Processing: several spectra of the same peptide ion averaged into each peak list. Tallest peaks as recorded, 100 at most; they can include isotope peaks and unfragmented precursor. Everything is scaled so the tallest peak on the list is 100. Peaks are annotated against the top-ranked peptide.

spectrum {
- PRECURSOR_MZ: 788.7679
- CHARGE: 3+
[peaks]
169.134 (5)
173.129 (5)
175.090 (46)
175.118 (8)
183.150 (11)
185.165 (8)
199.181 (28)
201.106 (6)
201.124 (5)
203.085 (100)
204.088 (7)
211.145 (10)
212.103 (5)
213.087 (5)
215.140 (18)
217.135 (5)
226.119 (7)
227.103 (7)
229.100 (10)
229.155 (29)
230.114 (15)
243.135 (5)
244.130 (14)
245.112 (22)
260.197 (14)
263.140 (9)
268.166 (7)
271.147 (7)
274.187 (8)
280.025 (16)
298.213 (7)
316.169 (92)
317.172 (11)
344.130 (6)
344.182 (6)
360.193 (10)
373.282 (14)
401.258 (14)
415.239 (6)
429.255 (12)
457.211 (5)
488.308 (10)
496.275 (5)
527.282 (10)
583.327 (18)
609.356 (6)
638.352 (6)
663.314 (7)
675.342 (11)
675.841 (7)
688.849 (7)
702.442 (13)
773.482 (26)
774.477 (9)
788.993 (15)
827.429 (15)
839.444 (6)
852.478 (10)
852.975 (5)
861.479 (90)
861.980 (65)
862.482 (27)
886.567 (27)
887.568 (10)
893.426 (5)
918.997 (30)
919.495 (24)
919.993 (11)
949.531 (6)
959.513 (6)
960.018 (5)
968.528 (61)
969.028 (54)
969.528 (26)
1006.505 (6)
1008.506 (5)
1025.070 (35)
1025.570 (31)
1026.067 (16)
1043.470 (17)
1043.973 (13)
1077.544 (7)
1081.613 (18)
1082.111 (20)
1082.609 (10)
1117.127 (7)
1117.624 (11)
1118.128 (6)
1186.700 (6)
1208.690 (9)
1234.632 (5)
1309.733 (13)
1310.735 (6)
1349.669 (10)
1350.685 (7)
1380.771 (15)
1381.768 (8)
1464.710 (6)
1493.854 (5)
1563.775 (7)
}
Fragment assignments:
y2	260.197
y3	373.282
y4	488.308
y6	702.442
y7	773.482
y8	886.567
y12	1186.700
y18++	918.997
y19++	968.528
y20++	1025.070
y21++	1081.613
y22++	1117.127
b2	203.085
b3	316.169
b4	429.255
b8	893.426
b9	1006.505
b10	1077.544
a2	175.090
a4	401.258
int PM-CO	201.106
int ATG-H2O	212.103
int TI	215.140
int GSV-H2O	226.119
int PM	229.100
int ATG	230.114
int GSV	244.130
int ALI	298.213
b2 13C	204.088
b3 13C	317.172
y7 13C	774.477
y8 13C	887.568
y18++ 13C	919.495
y18++ 13C2	919.993
y19++ 13C	969.028
y19++ 13C2	969.528
y20++ 13C	1025.570
y20++ 13C2	1026.067
y21++ 13C	1082.111
y21++ 13C2	1082.609
y22++ 13C	1117.624
y22++ 13C2	1118.128
What it could be:
1) MALIVDPMLATGGSVIATIDLLK and a sodium ion in place of a proton (+21.982 Da), position not fixed by the fragments (0.99)

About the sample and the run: In terms of species, the sample is from Escherichia coli. Which fragmentation method? HCD.